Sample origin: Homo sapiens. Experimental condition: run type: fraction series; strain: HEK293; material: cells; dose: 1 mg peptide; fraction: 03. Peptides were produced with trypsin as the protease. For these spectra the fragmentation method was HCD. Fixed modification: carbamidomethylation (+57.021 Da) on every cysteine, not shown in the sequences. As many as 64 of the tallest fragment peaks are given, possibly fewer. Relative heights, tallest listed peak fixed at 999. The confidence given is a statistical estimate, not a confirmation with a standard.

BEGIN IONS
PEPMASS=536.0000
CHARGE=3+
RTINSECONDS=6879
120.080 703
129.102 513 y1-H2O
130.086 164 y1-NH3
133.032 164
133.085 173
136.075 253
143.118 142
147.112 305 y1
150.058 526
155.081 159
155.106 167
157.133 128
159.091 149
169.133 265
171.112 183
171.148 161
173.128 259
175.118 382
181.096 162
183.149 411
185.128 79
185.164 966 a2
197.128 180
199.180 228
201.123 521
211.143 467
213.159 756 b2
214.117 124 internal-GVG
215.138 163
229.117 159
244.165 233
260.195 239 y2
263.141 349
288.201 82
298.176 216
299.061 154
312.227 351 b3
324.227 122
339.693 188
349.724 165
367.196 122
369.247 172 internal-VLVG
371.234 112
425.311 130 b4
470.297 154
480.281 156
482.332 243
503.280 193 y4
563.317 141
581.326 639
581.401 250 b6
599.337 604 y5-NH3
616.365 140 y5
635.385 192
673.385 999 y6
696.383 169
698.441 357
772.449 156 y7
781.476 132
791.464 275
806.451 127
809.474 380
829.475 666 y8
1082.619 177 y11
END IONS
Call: LVVLVGPVGVGLNELK [very high]
Formula: C75H132N18O20; Share of listed intensity explained: 39%; Cleavages seen: 12 of 15; Organism: Homo sapiens; Residues whose order the peaks leave open: L1-V2, P7-V8, N13-E14